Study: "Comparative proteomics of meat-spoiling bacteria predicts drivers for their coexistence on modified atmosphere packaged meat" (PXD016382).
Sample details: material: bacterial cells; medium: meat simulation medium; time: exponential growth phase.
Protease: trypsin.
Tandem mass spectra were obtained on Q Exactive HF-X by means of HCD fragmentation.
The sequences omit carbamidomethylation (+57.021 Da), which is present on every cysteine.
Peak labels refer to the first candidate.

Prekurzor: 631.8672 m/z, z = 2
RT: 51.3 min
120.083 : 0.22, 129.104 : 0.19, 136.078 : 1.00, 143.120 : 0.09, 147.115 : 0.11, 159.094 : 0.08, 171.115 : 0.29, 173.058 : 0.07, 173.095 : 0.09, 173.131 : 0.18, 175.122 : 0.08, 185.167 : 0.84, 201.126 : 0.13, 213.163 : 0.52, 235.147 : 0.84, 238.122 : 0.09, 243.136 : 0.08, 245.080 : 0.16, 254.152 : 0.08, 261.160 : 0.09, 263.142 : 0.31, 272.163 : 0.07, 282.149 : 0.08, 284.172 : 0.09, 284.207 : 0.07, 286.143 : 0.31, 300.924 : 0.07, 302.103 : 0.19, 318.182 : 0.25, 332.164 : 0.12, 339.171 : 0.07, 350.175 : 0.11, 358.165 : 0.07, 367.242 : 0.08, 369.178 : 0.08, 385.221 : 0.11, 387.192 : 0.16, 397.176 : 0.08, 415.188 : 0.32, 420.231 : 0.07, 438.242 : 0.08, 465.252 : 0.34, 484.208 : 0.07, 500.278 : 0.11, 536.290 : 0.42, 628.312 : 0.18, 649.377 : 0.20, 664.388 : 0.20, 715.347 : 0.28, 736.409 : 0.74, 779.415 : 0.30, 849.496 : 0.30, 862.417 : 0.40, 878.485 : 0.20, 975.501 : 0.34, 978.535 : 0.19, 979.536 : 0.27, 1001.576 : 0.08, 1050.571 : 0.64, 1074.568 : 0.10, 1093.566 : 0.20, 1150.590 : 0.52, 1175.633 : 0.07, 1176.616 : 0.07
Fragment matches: y1 +R at 175.122 | y5 at 664.388 | y6 +D at 779.415 | y7 +V at 878.485 | y8 +T at 979.536 | y9 +A at 1050.571 | b2 +LV at 213.163 | b4-H2O at 367.242 | a2 at 185.167 | int VAT-H2O at 254.152 | int VAT at 272.163 | int ATVD at 387.192 | imm(F) at 120.083
Candidate peptides:
- LVATVDTQLFR (confidence 0.99)
PTMs: none
Mass error: +13.3 ppm
Explained intensity: 26%
Bond coverage: 6 of 10
From protein: Spermidine/putrescine import ATP-binding protein PotA (potA, A0A2R8A302)
Taxon: Carnobacterium divergens
Observed mass: 1261.720 Da